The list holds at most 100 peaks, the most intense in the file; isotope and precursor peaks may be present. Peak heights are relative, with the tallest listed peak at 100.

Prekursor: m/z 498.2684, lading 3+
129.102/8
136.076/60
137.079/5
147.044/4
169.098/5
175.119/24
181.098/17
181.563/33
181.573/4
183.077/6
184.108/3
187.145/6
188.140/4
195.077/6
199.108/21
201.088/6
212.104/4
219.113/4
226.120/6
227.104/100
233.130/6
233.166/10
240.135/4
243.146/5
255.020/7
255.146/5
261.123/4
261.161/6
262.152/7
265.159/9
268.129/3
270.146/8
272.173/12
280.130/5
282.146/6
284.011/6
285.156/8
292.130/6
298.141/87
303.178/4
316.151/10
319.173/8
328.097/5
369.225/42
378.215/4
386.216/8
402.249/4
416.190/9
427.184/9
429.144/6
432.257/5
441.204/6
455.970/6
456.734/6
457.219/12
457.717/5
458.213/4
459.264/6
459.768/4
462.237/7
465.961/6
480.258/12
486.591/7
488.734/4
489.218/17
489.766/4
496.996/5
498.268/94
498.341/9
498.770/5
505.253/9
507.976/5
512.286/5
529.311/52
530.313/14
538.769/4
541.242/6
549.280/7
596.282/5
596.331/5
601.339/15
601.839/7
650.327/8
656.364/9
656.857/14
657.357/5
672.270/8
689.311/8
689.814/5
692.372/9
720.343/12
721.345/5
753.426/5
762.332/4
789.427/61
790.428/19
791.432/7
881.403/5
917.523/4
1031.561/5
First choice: YQK(ac)NKPYPK(ac)SR
Conf.: 90%
Could also be: none
Modifications: acetylation on K3 and acetylation on K9
Elemental formula: C68H105N19O19
Calculated mass: 1491.7834 Da
Share of listed intensity explained: 39%
Cleavages seen: 9 of 10
From protein: Large ribosomal subunit protein uL16 (RPL10, P41805)
Precursor neutral mass: 1491.783 Da
Order not fixed by the main ion series: Y1-Q2
Marked peaks:
136.076 imm. Y
137.079 imm. Y isotope
175.119 y1+
262.152 y2+
265.159 y4++
280.130 b4-NH3++
292.130 b2+
386.216 y6-H2O++
432.257 y3+
459.264 y7++
459.768 y7++ isotope
462.237 b3+
498.268 prec+++
512.286 y4-NH3+
529.311 y4+
530.313 y4+ isotope
601.339 y9++
601.839 y9++ isotope
656.364 y10-H2O++
656.857 y10-NH3++
657.357 y10-NH3++ isotope
692.372 y5+
789.427 y6+
790.428 y6+ isotope
791.432 y6+ 2nd isotope
917.523 y7+
1031.561 y8+

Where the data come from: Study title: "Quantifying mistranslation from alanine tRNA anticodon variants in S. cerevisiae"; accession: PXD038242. Taxonomy: Saccharomyces cerevisiae. The peptides result from digestion with trypsin. Spectra from Orbitrap Eclipse, fragmentation method HCD.